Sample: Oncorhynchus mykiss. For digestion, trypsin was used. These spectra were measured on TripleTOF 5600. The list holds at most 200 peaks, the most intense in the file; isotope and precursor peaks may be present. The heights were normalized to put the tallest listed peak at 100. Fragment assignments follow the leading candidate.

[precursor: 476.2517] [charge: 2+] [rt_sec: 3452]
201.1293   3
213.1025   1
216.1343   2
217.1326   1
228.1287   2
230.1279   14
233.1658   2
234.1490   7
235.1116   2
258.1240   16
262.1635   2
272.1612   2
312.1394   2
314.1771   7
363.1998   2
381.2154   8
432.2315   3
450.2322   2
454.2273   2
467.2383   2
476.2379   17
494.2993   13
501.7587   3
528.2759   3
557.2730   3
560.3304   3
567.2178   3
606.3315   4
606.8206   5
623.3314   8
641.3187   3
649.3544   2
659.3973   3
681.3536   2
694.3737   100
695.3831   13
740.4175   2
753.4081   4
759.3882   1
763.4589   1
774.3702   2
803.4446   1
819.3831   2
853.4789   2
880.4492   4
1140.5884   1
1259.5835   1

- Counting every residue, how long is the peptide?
  Peptide length = 8 residues.

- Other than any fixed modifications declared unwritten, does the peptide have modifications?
  No, none.

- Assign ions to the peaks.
    216.1343 y2-H2O
  230.1279 a2
  234.1490 y2
  258.1240 b2
  363.1998 y3-H2O
  381.2154 y3
  467.2383 p-H2O++
  494.2993 y4
  623.3314 y5
  694.3737 y6
  695.3831 y6 13C
  880.4492 y7

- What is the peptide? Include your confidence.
  AWAEIFSK - firm

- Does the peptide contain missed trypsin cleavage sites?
  Count: 0.

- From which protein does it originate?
  Phospholipase B-like (GSONMT00075275001, A0A060WGU2), residues 332 to 339.

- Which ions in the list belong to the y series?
  y2, y3, y4, y5, y6 and y7.

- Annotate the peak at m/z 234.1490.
  Assignment for m/z 234.1490: y2, i.e. the last 2 residues (SK), charge 1+.